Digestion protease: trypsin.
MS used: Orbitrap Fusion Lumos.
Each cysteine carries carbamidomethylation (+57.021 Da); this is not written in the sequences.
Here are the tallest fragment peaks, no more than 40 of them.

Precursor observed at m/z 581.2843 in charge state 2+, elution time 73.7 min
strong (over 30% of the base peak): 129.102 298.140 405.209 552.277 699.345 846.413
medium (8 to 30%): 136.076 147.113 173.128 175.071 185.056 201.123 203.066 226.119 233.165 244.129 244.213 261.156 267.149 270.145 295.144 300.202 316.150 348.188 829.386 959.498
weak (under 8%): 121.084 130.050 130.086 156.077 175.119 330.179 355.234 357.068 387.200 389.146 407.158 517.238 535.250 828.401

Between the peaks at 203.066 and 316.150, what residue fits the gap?
The step is 113.084; leucine or isoleucine (L/I) has residue mass 113.084 and matches it.

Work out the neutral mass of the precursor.
Mass (neutral) 1160.554 Da, computed as (m/z − 1.00728) × 2.

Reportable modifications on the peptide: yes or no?
No.

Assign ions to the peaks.
129.102 is y1-H2O, 130.086 is y1-NH3, 147.113 is y1, 173.128 is int(SI-CO), 175.071 is a2, 185.056 is b2-H2O, 201.123 is int(SI), 203.066 is b2, 244.129 is y2-NH3, 261.156 is y2, 267.149 is int(FF-CO), 295.144 is int(FF), 298.140 is b3-H2O, 316.150 is b3, 330.179 is y3-H2O, 348.188 is y3, 387.200 is y4-H2O, 405.209 is y4, 535.250 is y5-NH3, 552.277 is y5, 699.345 is y6, 828.401 is y7-H2O, 829.386 is y7-NH3, 846.413 is y7, 959.498 is y8

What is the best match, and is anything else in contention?
DSIFFFGSNK (99%)

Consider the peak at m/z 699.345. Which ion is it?
Identity of m/z 699.345: y6 - the last 6 residues (FFGSNK), charge 1+.

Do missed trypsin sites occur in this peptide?
Zero.